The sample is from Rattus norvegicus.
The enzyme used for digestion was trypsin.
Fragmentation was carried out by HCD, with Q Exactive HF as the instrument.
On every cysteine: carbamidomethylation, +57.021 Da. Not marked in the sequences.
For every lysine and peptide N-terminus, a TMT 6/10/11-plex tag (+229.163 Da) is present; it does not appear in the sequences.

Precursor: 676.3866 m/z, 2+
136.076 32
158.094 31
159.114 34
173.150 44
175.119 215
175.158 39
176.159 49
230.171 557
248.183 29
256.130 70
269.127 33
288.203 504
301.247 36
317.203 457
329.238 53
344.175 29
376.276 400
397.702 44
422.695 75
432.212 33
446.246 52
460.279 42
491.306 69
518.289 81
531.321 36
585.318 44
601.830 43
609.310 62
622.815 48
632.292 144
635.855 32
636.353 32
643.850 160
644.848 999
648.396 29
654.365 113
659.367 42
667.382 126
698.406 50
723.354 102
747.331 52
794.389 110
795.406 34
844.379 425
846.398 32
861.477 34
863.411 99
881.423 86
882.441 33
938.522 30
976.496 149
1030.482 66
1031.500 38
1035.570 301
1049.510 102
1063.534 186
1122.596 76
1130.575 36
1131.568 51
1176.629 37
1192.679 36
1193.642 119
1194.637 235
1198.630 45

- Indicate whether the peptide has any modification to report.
  None to report.

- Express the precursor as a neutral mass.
  1350.759 Da, from (m/z − 1.00728) × 2.

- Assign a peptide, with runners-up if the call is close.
  SPGNLYDK (99%)

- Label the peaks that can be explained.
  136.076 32 imm(Y)
158.094 31 unassigned
159.114 34 unassigned
173.150 44 unassigned
175.119 215 unassigned
175.158 39 unassigned
176.159 49 unassigned
230.171 557 cleaved tag
248.183 29 unassigned
256.130 70 unassigned
269.127 33 internal PGN
288.203 504 unassigned
301.247 36 unassigned
317.203 457 b1
329.238 53 unassigned
344.175 29 unassigned
376.276 400 y1
397.702 44 unassigned
422.695 75 unassigned
432.212 33 unassigned
446.246 52 unassigned
460.279 42 unassigned
491.306 69 y2
518.289 81 y7++
531.321 36 unassigned
585.318 44 b4
601.830 43 unassigned
609.310 62 unassigned
622.815 48 unassigned
632.292 144 unassigned
635.855 32 unassigned
636.353 32 y3-H2O
643.850 160 unassigned
644.848 999 unassigned
648.396 29 unassigned
654.365 113 y3
659.367 42 unassigned
667.382 126 precursor-H2O++
698.406 50 b5
723.354 102 unassigned
747.331 52 unassigned
794.389 110 unassigned
795.406 34 unassigned
844.379 425 unassigned
846.398 32 unassigned
861.477 34 b6
863.411 99 unassigned
881.423 86 unassigned
882.441 33 unassigned
938.522 30 y6
976.496 149 b7
1030.482 66 unassigned
1031.500 38 unassigned
1035.570 301 y7
1049.510 102 unassigned
1063.534 186 unassigned
1122.596 76 unassigned
1130.575 36 unassigned
1131.568 51 unassigned
1176.629 37 unassigned
1192.679 36 unassigned
1193.642 119 unassigned
1194.637 235 unassigned
1198.630 45 unassigned

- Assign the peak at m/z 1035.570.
  That's y7 at m/z 1035.570, in other words the last 7 residues (PGNLYDK), charge 1+.

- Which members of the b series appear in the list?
  b1, b4, b5, b6 and b7.